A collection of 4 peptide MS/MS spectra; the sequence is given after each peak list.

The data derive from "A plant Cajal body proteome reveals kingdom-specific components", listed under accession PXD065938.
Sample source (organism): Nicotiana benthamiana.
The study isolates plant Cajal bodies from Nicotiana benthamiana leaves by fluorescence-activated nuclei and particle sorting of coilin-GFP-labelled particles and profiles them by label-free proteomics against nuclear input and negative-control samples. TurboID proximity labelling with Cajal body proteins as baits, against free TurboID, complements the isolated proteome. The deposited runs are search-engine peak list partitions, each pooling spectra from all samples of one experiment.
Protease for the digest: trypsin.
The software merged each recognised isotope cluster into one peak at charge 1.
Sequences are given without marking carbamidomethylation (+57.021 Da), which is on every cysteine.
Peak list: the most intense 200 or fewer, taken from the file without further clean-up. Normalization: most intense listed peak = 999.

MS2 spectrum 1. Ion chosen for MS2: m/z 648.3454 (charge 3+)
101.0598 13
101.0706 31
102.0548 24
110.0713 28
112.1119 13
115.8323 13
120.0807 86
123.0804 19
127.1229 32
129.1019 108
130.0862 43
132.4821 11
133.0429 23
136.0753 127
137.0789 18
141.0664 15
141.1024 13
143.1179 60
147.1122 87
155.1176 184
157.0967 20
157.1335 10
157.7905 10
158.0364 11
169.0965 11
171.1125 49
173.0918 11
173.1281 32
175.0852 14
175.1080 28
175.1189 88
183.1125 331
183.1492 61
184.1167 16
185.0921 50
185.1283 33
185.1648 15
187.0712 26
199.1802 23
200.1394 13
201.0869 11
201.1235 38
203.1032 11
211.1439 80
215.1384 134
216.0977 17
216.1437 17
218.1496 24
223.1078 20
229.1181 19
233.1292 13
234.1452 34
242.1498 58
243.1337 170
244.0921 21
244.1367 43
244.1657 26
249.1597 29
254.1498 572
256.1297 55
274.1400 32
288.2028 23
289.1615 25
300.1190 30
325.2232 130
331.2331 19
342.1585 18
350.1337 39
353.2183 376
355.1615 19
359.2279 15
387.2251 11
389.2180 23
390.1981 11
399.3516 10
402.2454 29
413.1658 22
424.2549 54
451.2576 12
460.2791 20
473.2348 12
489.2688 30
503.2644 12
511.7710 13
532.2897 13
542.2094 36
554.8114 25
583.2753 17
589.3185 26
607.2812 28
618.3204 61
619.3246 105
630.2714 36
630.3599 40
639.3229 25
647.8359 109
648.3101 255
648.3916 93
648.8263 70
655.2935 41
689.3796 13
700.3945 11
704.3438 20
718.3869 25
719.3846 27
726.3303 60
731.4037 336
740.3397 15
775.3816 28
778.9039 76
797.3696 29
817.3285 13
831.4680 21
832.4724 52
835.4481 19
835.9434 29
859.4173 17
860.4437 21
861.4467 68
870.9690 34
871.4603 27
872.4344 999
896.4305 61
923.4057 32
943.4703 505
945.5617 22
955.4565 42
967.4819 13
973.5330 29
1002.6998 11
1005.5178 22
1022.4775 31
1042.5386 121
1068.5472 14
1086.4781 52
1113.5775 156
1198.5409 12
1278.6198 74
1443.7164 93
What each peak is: 129.1019 y1-H2O, 1443.7164 y14, 147.1122 y1, 778.9039 y15²⁺, 256.1297 b3-H2O, 185.0921 b2-H2O, 130.0862 y1-NH3, 234.1452 y2, 870.9690 y17²⁺, 274.1400 b3, 101.0706 immonium Q, 489.2688 y5, 835.9434 y16²⁺ M+1, 175.1080 a2, 835.4481 y16²⁺, 359.2279 a4, 689.3796 y7, 203.1032 b2, 387.2251 b4
Peptide: TTALLGSDRPQNSLPSASK
Probability correct: 90%
Monoisotopic mass: 1942.0120 Da | Matched intensity: 10%

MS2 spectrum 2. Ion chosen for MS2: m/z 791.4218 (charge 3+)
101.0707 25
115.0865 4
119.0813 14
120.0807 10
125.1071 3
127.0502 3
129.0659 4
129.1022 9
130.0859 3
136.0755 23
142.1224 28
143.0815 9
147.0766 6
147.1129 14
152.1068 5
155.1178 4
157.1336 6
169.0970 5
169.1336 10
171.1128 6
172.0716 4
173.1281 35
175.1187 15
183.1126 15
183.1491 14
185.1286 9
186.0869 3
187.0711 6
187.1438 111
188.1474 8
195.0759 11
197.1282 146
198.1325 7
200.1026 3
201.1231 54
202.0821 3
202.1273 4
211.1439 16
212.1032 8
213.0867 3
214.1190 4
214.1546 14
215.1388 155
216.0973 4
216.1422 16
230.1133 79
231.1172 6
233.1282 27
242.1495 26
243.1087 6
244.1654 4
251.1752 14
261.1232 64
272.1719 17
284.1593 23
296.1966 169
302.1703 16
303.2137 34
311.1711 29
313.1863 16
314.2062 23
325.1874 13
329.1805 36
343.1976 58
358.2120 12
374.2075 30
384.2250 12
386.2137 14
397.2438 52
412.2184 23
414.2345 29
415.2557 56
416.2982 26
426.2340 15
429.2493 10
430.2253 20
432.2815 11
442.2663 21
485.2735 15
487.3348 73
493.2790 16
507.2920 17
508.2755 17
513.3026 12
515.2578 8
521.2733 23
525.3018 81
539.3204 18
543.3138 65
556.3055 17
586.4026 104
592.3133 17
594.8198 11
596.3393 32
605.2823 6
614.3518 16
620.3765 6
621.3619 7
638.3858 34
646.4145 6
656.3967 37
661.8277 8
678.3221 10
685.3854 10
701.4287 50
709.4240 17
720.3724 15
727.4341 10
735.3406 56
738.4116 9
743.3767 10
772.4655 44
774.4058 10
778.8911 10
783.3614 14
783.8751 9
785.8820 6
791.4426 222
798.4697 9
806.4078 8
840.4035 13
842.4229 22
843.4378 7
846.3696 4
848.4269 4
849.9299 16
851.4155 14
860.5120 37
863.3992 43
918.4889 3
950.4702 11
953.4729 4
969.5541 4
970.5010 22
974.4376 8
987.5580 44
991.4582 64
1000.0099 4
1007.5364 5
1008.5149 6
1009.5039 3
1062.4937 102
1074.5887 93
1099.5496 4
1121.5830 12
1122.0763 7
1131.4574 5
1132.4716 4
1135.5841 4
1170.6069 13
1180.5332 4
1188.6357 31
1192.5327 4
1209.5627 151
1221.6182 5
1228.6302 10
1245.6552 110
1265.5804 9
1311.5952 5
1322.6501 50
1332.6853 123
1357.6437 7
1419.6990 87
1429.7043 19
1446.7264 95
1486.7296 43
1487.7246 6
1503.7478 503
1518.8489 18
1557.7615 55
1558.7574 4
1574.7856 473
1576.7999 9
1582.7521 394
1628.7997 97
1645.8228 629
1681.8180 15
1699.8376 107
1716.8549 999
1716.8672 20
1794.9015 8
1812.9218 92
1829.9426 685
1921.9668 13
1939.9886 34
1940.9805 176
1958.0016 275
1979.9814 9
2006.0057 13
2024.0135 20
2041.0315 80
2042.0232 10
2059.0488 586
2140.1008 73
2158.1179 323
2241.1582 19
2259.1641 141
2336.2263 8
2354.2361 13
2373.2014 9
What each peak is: 1829.9426 y19, 1645.8228 y17, 2059.0488 y21, 1503.7478 y15, 1574.7856 y16, 2158.1179 y22, 1958.0016 y20, 1940.9805 y20-NH3, 296.1966 b3-H2O, 215.1388 b2, 197.1282 b2-H2O, 2259.1641 y23, 1332.6853 y13, 187.1438 a2, 1245.6552 y12, 1699.8376 y18-NH3, 586.4026 y5, 1628.7997 y17-NH3, 1446.7264 y14, 1074.5887 y10, 1812.9218 y19-NH3, 525.3018 b5-H2O, 2041.0315 y21-H2O, 230.1133 TQ internal, 487.3348 y4, 2140.1008 y22-H2O, 543.3138 b5, 343.1976 TQL internal, 415.2557 b4, 1557.7615 y16-NH3, 201.1231 TV internal, 397.2438 b4-H2O, 701.4287 y6, 987.5580 y9, 772.4655 y7, 1486.7296 y15-NH3, 656.3967 b6, 329.1805 VTQ internal, 173.1281 TV-CO internal, 638.3858 b6-H2O, 303.2137 y2, 1939.9886 y20-H2O, 1188.6357 y11, 414.2345 TQLA internal, 311.1711 VTQ-H2O internal, 242.1495 QL internal, 416.2982 y3, 101.0707 immonium Q, 314.2062 b3, 284.1593 TVT-H2O internal, 970.5010 y20-H2O²⁺, 442.2663 VTQL internal, 1716.8672 y18, 2241.1582 y23-H2O, 1429.7043 y14-NH3, 709.4240 b7-H2O, 849.9299 y18-H2O²⁺, 216.1422 b2 M+1, 313.1863 QLA internal, 302.1703 TVT internal, 183.1126 TV-H2O internal, 485.2735 y9-H2O²⁺, 147.1129 y1, 214.1546 QL-CO internal, 325.1874 TQL-H2O internal, 1121.5830 y23-NH3²⁺, 384.2250 QLAA internal, 594.8198 y11²⁺, 778.8911 y16-H2O²⁺, 743.3767 y15-H2O²⁺, 2042.0232 y21-H2O M+1, 1228.6302 y12-NH3, 727.4341 b7, 129.1022 y1-H2O, 185.1286 LA internal, 143.0815 AA internal, 798.4697 b8, 212.1032 TQ-H2O internal, 188.1474 a2 M+1, 1122.0763 y23-NH3²⁺ M+1, 198.1325 b2-H2O M+1, 1487.7246 y15-NH3 M+1, 187.0711 AD internal, 243.1087 AGN internal, 171.1128 VA internal, 157.1336 LA-CO internal, 231.1172 TQ internal M+1, 129.0659 AG internal, 172.0716 GN internal, 1558.7574 y16-NH3 M+1, 202.1273 TV internal M+1, 969.5541 y9-H2O, 214.1190 AAA internal, 115.0865 AA-CO internal, 216.0973 SQ internal, 202.0821 NS internal, 130.0859 y1-NH3, 200.1026 AAG internal
Peptide: ITVTQLAAAGNSGNSQSADVALRK
Probability correct: 99%
Monoisotopic mass: 2371.2455 Da | Matched intensity: 68%

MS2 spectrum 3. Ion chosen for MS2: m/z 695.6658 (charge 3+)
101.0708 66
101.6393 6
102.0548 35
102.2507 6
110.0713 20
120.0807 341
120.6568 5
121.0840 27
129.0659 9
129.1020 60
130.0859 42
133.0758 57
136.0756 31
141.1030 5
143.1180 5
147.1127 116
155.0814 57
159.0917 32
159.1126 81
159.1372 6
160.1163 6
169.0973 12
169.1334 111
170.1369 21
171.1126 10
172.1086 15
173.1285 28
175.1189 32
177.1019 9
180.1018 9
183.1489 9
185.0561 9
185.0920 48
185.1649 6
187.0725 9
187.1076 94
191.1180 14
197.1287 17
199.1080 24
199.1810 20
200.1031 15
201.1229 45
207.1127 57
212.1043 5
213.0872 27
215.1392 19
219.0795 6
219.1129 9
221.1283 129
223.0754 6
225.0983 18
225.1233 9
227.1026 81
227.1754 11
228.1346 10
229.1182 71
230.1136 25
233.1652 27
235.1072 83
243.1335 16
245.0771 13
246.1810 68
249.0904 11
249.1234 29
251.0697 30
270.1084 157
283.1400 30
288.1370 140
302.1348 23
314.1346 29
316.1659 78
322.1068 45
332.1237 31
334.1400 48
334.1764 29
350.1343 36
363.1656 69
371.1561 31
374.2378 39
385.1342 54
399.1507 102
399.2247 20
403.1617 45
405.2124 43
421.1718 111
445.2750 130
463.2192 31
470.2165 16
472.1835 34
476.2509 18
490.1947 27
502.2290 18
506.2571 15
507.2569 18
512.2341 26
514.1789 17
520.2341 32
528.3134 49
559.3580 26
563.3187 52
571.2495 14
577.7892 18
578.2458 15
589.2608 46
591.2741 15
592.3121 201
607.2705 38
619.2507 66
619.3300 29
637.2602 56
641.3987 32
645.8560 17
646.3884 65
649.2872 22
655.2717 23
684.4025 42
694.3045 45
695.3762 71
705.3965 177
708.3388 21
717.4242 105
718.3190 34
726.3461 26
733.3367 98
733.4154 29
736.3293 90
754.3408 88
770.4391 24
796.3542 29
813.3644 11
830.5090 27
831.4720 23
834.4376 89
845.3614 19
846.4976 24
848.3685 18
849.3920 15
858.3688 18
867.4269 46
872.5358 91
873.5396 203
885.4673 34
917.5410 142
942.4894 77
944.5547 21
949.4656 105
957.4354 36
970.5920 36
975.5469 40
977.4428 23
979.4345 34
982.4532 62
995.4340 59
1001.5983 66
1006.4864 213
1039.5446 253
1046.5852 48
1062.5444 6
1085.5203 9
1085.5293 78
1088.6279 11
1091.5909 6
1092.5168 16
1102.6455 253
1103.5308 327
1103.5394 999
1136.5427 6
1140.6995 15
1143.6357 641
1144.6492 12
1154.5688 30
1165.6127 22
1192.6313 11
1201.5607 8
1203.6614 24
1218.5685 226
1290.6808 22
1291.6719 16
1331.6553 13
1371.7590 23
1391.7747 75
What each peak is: 1103.5394 y10, 120.0807 immonium F, 1039.5446 y10-CH4SO, 1218.5685 y11, 1006.4864 y9, 592.3121 y5, 705.3965 y6, 270.1084 DPG internal, 445.2750 y4, 147.1127 y1, 421.1718 SFAD internal, 949.4656 y8, 399.1507 PGDE internal, 187.1076 b2, 736.3293 b7-H2O, 834.4376 y7, 754.3408 b7, 159.1126 a2, 1085.5293 y10-H2O, 316.1659 b3-H2O, 942.4894 y9-CH4SO, 246.1810 y2, 101.0708 immonium Q, 982.4532 b9, 129.1020 y1-H2O, 385.1342 DPGD internal, 528.3134 y5-CH4SO, 334.1400 FAD internal, 589.2608 b6-H2O, 867.4269 b8, 405.2124 b4, 130.0859 y1-NH3, 374.2378 y3, 607.2705 b6, 350.1343 DSF internal, 102.0548 immonium E, 885.4673 y8-CH4SO, 641.3987 y6-CH4SO, 332.1237 DSF-H2O internal, 463.2192 DSFI internal, 1154.5688 y11-CH4SO, 334.1764 b3, 121.0840 immonium F M+1, 512.2341 PGDEI internal, 726.3461 a7, 770.4391 y7-CH4SO, 502.2290 b5-H2O, 1331.6553 y12, 169.0973 b2-H2O, 160.1163 a2 M+1
Peptide: VSFADSFIDPGDEIM[+15.9949]AQVK
Probability correct: 99%
Monoisotopic mass: 2083.9772 Da | Matched intensity: 48%

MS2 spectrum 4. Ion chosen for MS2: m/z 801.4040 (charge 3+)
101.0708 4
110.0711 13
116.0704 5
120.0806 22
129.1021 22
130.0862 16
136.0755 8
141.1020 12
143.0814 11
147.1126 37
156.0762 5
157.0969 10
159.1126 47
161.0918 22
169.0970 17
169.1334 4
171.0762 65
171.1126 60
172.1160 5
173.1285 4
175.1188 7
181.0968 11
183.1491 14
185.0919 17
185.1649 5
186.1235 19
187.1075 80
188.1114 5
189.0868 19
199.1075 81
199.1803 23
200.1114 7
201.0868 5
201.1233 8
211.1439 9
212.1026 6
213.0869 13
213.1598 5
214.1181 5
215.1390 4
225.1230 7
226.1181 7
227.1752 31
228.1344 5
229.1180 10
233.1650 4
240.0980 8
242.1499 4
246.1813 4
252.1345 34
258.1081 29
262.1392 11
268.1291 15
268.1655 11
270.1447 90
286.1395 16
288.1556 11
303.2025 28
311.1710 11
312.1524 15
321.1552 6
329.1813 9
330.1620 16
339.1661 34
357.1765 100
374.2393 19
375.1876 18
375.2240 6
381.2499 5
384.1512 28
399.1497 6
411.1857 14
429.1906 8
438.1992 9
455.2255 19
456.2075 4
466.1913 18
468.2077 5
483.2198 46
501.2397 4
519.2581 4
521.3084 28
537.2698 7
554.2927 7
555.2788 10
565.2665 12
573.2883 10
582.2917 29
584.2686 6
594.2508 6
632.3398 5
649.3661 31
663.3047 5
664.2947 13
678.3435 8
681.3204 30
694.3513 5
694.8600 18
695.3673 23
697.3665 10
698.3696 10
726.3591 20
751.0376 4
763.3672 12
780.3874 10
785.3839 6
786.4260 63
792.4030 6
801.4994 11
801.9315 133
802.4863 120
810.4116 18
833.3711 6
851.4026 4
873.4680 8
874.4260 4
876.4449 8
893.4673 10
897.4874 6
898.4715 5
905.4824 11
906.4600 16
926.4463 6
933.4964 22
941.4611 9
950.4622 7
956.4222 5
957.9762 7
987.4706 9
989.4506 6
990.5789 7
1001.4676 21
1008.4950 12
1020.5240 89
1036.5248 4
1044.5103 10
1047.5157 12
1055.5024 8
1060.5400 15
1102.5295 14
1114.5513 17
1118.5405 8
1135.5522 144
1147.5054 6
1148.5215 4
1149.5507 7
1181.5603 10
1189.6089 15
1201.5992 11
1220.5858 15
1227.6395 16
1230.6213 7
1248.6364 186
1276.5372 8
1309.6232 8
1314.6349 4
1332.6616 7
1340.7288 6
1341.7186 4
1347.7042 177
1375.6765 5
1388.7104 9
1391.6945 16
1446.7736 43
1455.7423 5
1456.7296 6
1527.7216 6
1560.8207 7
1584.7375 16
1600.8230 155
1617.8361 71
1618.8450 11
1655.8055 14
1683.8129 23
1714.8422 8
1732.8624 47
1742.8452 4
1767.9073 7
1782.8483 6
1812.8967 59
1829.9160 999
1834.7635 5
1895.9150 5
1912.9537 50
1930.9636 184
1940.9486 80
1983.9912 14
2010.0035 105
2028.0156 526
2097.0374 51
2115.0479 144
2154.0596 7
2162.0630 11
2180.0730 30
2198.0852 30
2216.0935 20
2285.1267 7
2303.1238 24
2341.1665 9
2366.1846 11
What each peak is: 1829.9160 y17, 2028.0156 y19, 1248.6364 y11, 1930.9636 y18, 1347.7042 y12, 1600.8230 y15-NH3, 1135.5522 y10, 2115.0479 y20, 2010.0035 y19-H2O, 357.1765 b4-H2O, 270.1447 b3-H2O, 1020.5240 y9, 199.1075 PT internal, 187.1075 b2, 1617.8361 y15, 171.0762 ST-H2O internal, 786.4260 y7, 171.1126 PT-CO internal, 1812.8967 y17-NH3, 2097.0374 y20-H2O, 1912.9537 y18-H2O, 1732.8624 y16, 159.1126 a2, 483.2198 PDGNV internal, 1446.7736 y13, 147.1126 y1, 649.3661 y6, 2198.0852 y21-H2O, 582.2917 PDGNVV internal, 384.1512 PDGN internal, 521.3084 y5, 303.2025 y3, 2303.1238 y22, 129.1021 y1-H2O, 933.4964 y8, 161.0918 ST-CO internal, 120.0806 immonium F, 2216.0935 y21, 189.0868 ST internal, 186.1235 NV-CO internal, 374.2393 y4, 375.1876 b4, 185.0919 SP internal, 169.0970 b2-H2O, 286.1395 TSP internal, 906.4600 y17-H2O²⁺, 130.0862 y1-NH3, 268.1291 TSP-H2O internal, 411.1857 PTPD internal, 110.0711 immonium H, 213.0869 PD internal, 288.1556 b3, 1618.8450 y15 M+1, 1201.5992 precursor²⁺, 181.0968 PT-H2O internal, 555.2788 b6-H2O, 157.0969 GV internal, 229.1180 ID internal, 573.2883 b6, 201.1233 ID-CO internal, 1714.8422 y16-H2O, 1055.5024 b11, 2285.1267 y22-H2O, 200.1114 PT internal M+1, 1560.8207 y14, 1230.6213 y11-H2O, 632.3398 y6-NH3, 956.4222 b10, 188.1114 b2 M+1, 214.1181 NV internal, 213.1598 VI internal, 468.2077 PTPDG internal, 172.1160 PT-CO internal M+1, 185.1649 VI-CO internal, 228.1344 AGV internal, 101.0708 immonium Q, 246.1813 y2
Peptide: VSTSPTPDGNVVIDSFHQFAGVK
Probability correct: 99%
Monoisotopic mass: 2401.1914 Da | Matched intensity: 74%